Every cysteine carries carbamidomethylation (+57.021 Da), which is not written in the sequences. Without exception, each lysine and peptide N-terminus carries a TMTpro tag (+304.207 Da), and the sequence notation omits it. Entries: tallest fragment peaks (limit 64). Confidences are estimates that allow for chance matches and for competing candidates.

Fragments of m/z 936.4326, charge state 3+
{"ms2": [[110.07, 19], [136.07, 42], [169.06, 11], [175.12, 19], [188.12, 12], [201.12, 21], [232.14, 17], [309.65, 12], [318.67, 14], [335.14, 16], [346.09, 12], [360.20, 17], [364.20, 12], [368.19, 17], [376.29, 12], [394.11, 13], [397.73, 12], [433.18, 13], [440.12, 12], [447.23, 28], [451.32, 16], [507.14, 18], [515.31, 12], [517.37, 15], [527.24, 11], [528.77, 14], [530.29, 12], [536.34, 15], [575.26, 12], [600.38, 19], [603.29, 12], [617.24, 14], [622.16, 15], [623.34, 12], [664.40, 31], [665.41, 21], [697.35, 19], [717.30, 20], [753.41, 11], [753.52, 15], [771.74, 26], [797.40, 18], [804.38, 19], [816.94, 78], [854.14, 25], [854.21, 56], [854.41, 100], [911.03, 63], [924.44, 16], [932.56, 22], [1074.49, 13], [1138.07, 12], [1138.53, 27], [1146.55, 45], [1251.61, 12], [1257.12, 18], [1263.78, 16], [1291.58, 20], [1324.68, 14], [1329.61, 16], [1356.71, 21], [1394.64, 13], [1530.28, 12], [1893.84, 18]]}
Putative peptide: VLM[Oxidation]EDDDLYSCM[Oxidation]VENPISQGR (90%)
Monoisotopic mass: 2806.2784 Da; Mass error: -0.9 ppm; Backbone bonds with an ion: 9 of 20; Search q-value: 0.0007; Source protein: Hepatic and glial cell adhesion molecule (HEPACAM, Q14CZ8); Position in protein: 207-227; Protein's organism: Homo sapiens; Neutral mass: 2806.276 Da
Explained peaks:
- 136.07: immonium Y
- 175.12: y1
- 232.14: y2
- 346.09: int(DDD)
- 360.20: y3
- 376.29: a1
- 447.23: y4
- 507.14: int(M[Oxidation]EDD)
- 517.37: b2
- 664.40: b3
- 753.41: y7-H2O
- 1138.53: b7
- 1146.55: y10
- 1251.61: b8

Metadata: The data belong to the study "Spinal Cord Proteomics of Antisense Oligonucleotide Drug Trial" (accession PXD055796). The sample comes from Homo sapiens. Conditions of this sample: run type: fraction series; material: spinal cord tissue; extract: high-pH reversed-phase peptide fraction; fraction: 54. For digestion, trypsin was used. Note that the data were acquired on Orbitrap Astral with HCD fragmentation.